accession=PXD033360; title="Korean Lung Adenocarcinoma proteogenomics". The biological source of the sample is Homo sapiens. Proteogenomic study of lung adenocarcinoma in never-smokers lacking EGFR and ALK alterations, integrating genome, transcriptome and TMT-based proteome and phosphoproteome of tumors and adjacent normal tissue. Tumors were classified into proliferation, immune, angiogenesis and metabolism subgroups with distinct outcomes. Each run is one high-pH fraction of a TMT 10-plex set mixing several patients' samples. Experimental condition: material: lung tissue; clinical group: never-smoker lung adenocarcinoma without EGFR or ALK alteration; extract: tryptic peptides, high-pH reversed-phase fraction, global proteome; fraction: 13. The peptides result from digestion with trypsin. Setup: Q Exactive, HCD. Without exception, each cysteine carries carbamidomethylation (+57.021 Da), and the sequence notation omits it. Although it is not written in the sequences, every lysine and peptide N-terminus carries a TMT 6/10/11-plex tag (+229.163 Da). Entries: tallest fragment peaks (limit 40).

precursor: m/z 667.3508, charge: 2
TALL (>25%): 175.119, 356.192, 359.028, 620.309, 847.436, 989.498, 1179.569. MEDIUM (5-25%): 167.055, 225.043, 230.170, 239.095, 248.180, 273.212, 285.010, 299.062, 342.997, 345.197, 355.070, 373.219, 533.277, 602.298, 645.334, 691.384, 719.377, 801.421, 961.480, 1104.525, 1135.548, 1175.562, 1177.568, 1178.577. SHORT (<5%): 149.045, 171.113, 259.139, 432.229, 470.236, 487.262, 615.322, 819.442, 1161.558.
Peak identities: {"989.498": "y(9)", "847.436": "b(6)", "620.309": "b(4)", "175.119": "y(1)", "356.192": "y(3)-NH3", "719.377": "b(5)", "345.197": "b(1)", "961.480": "b(7)", "230.170": "intact tag", "602.298": "b(4)-H2O", "801.421": "y(7)", "373.219": "y(3)", "533.277": "b(3)", "691.384": "a(5)", "819.442": "a(6)", "470.236": "y(4)-NH3", "615.322": "y(5)", "432.229": "b(2)", "259.139": "y(2)-NH3", "487.262": "y(4)"}
ID: DSTSVQNPTR - 0.99
Mods: only the fixed ones
Mass error: +2.5 ppm
Explained intensity: 45%
Cleavages seen: 8 of 9
From protein: Deoxynucleoside triphosphate triphosphohydrolase SAMHD1 (SAMHD1, Q9Y3Z3)